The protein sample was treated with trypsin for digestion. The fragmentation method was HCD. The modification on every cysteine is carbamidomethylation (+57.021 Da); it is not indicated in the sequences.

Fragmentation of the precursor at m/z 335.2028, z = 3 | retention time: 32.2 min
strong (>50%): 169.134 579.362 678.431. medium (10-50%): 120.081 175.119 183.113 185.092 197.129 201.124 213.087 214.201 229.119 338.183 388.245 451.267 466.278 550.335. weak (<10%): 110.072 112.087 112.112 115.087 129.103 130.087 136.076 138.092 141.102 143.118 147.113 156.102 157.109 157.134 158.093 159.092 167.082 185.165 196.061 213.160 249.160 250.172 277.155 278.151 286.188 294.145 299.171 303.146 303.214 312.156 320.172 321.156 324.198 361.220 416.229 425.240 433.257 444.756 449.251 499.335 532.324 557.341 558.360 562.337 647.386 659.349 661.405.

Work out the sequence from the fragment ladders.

The precursor, m/z 335.2028 with charge state 3+, has neutral mass 1002.587 Da.

Start at 19.018 (water plus a proton) and follow the y series from the C-terminus:
y1 147.113: +128.095 = K
y2 303.214: +156.101 = R
y3 466.278: +163.064 = Y
y4 579.362: +113.084 = L/I
y5 678.431: +99.069 = V
From the last y ion to the intact peptide (MH+): 325.16 = a gap of unknown composition

The b series is read from the N-terminus and starts from a proton (1.007):
b2 229.119: +228.112 = possibly D + L/I, or E + V, or M + P
b4 425.240: +196.121 = possibly P + V

b 229.119 plus y 678.431 differs from the neutral mass plus two protons by 97.05 = P

Combined: {228.112}PVLYRK. These steps give only the mass of each gap. L stands for leucine or isoleucine, which have the same mass.

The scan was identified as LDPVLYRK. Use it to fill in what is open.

The gap of 228.112 is LD, calculated 228.111.
Total: 1002.586 Da calculated, 1002.587 Da from the precursor.

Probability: 99%
Marked peaks: 112.09 (imm R-NH3) | 129.10 (y1-H2O) | 130.09 (y1-NH3) | 136.08 (imm Y) | 147.11 (y1) | 169.13 (internal PV-CO) | 185.09 (internal DP-CO) | 185.17 (internal VL-CO) | 197.13 (internal PV) | 201.12 (a2) | 213.09 (internal DP) | 213.16 (internal VL) | 229.12 (b2) | 249.16 (internal LY-CO) | 277.16 (internal LY) | 286.19 (y2-NH3) | 303.21 (y2) | 312.16 (internal DPV) | 320.17 (internal YR) | 388.25 (y6 2+) | 425.24 (b4) | 433.26 (internal LYR) | 449.25 (y3-NH3) | 466.28 (y3) | 532.32 (internal VLYR) | 562.34 (y4-NH3) | 579.36 (y4) | 661.41 (y5-NH3) | 678.43 (y5)